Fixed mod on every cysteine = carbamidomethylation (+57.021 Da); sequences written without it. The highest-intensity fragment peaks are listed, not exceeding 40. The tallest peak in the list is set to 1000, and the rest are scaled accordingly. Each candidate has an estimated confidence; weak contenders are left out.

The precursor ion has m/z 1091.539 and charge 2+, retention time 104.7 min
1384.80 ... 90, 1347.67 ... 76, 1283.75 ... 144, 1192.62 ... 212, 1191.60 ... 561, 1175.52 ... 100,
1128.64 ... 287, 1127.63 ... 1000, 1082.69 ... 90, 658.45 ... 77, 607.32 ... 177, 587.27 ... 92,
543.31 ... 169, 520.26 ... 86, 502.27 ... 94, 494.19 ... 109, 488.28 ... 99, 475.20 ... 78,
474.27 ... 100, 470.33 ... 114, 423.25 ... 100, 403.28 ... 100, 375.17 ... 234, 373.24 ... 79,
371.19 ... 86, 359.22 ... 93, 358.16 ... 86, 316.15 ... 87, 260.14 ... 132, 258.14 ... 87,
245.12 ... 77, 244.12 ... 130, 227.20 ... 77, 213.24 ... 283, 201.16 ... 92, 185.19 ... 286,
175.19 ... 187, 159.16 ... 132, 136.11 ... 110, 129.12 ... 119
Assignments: y1 (175.19), a2 (185.19), b2 (213.24), a3 (316.15), y3 (423.25), y4 (494.19), b5 (587.27), y5 (607.32), p-18(2+) (1082.69), y10 (1191.60), y10 iso1 (1192.62), y12 (1347.67)
Best hit: VIMQDFTGVPCIVDLATM[+15.9949]R
Match probability: 90%
Modified residues: oxidation on M18
Calculated mass: 2181.0632 Da
Share of listed intensity explained: 36%
Bonds covered: 8 of 18
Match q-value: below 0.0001
From protein: Aconitate hydratase A (acnA, A0QX20)
Species: Mycolicibacterium smegmatis
Residues the ladder does not order: V1-I2, M3-D5, F6-T7, G8-V9, P10-D14, T17-M18

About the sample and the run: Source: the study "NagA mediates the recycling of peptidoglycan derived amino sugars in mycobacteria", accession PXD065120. The sample comes from Mycolicibacterium smegmatis. Experimental condition: material: whole cells; medium: Middlebrook 7H9; time: mid-exponential phase (OD600 0.8); genotype: nagA deletion mutant. Protease: trypsin. Mass spectrometer: Orbitrap Fusion. Fragments were measured at unit resolution, so match them within 0.5 m/z.